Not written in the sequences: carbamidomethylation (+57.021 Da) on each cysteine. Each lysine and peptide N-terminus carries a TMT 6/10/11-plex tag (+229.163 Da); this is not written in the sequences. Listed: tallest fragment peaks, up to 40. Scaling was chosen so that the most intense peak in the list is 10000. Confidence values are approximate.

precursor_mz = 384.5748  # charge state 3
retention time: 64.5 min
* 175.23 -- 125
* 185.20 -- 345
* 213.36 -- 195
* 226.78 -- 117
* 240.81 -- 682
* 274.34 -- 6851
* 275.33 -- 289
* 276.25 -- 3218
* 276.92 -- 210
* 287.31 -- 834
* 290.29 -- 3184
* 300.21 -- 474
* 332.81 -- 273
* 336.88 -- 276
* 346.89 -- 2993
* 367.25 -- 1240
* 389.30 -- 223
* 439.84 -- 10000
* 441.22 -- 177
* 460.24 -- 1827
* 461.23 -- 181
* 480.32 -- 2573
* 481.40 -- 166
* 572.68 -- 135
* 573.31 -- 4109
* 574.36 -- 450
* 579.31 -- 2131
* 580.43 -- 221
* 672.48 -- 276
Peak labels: {"y2 +VR": 274.34, "y3 +D": 389.30, "y4 +A": 460.24, "y5 +L": 573.31, "y5(2+)": 287.31, "y6 +V": 672.48, "y6(2+)": 336.88, "b1 +H": 367.25, "b2 +L": 480.32, "b2(2+)": 240.81, "b3 +V": 579.31, "b3(2+)": 290.29, "b4(2+) +L": 346.89, "b6(2+) +AD": 439.84, "y4 isotope": 461.23, "b2 isotope": 481.40, "y5 isotope": 574.36, "b3 isotope": 580.43}
Best candidate: HLVLADVR
Confidence in the match: almost certain
Could also be: none
Elemental formula: C49[13C]4H91N14[15N]O13 | Calculated monoisotopic mass: 1150.7025 Da | Matched intensity: 87% | Backbone bonds with an ion: 6 of 7 | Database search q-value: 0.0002 | Organism: Paratrimastix pyriformis | Neutral mass: 1150.703 Da | Order taken from the database: V7-R8

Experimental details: Organism: Paratrimastix pyriformis. Recorded for this sample: material: cells; tmt channels: differential centrifugation subcellular fractions (LOPIT). Cleavage enzyme: trypsin. These are CID spectra acquired on Orbitrap Fusion. MS2 resolution: low (0.5 m/z tolerance).